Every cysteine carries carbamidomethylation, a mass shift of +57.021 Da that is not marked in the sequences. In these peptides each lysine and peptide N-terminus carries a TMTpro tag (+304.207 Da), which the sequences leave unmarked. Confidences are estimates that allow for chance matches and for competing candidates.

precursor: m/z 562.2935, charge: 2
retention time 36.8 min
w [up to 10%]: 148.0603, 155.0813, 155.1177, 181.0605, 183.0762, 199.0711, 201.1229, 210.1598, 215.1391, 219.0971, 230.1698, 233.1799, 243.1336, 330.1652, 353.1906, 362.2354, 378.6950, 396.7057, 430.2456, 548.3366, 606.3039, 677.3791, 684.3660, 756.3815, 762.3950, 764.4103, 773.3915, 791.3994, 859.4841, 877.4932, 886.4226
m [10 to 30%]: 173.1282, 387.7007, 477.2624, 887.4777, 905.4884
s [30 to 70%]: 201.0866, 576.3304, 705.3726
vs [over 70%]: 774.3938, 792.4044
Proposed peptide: GDVESIEA (high)
Modifications: only the fixed ones
Theoretical neutral mass: 1122.5729 Da
Matched intensity: 88%
Backbone bonds with an ion: 6 of 7
Protein match: Leucine-rich PPR motif-containing protein, mitochondrial (Lrpprc, Q6PB66)
Precursor neutral mass: 1122.572 Da
Peptide ends: one end was not made by the enzyme
Order taken from the database: E7-A8
Annotated peaks:
b5-H2O: 774.3938
b5: 792.4044
y2-H2O: 201.0866
b4: 705.3726
b3: 576.3304
b2: 477.2624
b6: 905.4884
b6-H2O: 887.4777
internal SI-CO: 173.1282
a6: 877.4932
a5: 764.4103
internal IE: 243.1336
internal SI: 201.1229
y2: 219.0971
a4: 677.3791
internal IE-CO: 215.1391
a3: 548.3366
internal ESI: 330.1652
b1: 362.2354

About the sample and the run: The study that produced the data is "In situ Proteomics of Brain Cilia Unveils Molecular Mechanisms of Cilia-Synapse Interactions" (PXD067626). The sample material stems from Mus musculus. Sample conditions: extract: streptavidin-enriched biotinylated proteins; fraction: fraction 1. Digestion of the proteins employed trypsin. Precursor fragmentation: HCD.